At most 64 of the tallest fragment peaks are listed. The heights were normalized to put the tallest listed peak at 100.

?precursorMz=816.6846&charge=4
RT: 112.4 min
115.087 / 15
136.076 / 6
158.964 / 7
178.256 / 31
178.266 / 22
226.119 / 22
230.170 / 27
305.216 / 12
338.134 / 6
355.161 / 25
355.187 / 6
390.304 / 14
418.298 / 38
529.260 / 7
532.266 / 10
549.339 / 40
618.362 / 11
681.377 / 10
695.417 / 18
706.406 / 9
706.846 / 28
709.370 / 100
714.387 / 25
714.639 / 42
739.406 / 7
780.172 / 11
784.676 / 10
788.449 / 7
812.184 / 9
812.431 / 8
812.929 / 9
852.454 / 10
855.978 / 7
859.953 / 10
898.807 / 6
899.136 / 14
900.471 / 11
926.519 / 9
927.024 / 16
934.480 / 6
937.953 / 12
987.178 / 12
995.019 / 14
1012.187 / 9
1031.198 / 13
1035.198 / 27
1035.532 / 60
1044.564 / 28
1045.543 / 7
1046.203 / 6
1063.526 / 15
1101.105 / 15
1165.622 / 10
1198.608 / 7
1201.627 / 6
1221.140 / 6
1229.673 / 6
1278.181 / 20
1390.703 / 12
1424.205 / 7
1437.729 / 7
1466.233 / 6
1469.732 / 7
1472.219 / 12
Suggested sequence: [TMTpro]-LMC[Carbamidomethyl]PQEIVDYIADK[TMTpro]K[TMTpro]DVYE with a sodium ion in place of a proton (+21.982 Da) (unlocalised), probability 90%
Species: Mus musculus
Observed mass: 3262.709 Da
Fragment ions: immonium Y 136.076 | cleaved tag 305.216 | internal PQE 355.161 | a1+ 390.304 | b1+ 418.298 | b2+ 549.339 | a3+ 681.377 | y6++ 695.417 | b3+ 709.370 | y8++ 788.449 | parent-H2O++++ 812.184 | parent-NH3++++ 812.431 | y16+++ 852.454 | y10++ 926.519 | y10++ iso1 927.024 | b5+ 934.480 | y11++ 995.019 | a6+ 1035.532 | y12++ 1044.564 | b6+ 1063.526 | y13++ 1101.105 | y14++ 1165.622 | y15-NH3++ 1221.140 | y16++ 1278.181

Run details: The sample was obtained from Mus musculus. Sample conditions: material: heart. The proteins were cleaved with trypsin. The mass spectrometer used was Orbitrap Fusion Lumos, with HCD as the fragmentation method.